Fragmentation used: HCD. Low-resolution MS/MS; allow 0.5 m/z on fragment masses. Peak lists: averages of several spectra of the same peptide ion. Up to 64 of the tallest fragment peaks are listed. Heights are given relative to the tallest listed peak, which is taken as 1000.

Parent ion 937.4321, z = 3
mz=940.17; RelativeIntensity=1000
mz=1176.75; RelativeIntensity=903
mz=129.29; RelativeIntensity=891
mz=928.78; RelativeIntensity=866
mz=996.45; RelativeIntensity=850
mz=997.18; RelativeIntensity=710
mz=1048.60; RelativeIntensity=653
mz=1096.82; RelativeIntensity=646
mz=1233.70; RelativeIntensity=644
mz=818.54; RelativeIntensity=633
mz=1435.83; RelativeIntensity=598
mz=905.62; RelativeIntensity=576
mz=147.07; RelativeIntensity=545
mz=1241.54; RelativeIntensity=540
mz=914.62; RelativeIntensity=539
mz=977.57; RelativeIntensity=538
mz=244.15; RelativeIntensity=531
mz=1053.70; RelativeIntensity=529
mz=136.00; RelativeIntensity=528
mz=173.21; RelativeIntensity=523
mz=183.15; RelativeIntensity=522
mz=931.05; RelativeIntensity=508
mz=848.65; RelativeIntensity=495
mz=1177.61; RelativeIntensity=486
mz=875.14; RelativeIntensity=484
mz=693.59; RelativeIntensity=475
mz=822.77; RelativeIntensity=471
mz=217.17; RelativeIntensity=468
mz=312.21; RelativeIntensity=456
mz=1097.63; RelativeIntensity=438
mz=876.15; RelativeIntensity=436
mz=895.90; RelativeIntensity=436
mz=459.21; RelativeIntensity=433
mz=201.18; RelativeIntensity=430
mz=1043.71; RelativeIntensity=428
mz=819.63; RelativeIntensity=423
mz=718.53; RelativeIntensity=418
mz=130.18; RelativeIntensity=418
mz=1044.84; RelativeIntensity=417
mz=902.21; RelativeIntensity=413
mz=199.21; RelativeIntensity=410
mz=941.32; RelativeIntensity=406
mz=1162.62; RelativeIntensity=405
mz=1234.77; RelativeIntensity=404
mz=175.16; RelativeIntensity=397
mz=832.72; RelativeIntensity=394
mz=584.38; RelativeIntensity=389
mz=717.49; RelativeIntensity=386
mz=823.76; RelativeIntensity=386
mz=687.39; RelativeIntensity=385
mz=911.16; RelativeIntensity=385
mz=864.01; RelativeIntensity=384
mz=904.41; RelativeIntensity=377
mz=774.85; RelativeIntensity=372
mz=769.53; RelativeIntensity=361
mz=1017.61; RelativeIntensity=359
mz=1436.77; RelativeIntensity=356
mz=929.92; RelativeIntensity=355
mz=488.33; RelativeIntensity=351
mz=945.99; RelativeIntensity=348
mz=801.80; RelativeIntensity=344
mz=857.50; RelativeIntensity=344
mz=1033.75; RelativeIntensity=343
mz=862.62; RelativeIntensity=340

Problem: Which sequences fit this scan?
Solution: LSEEC(+57.02)SLLENSLSDANAEMDALRDK
Confidence in the match: 99%

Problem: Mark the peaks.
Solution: 147.07 is y1+; 173.21 is a2+; 201.18 is b2+; 459.21 is b4+; 717.49 is y6+; 718.53 is y13++; 774.85 is y14++; 818.54 is y15++; 848.65 is y7+; 940.17 is y17++; 977.57 is y8+; 996.45 is y18++; 1048.60 is y9+; 1096.82 is y20++; 1162.62 is y10+; 1176.75 is y21++; 1233.70 is y11+; 1234.77 is y11+ M+1; 1241.54 is y22++; 1435.83 is y13+; 1436.77 is y13+ M+1

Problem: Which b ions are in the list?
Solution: b2 and b4.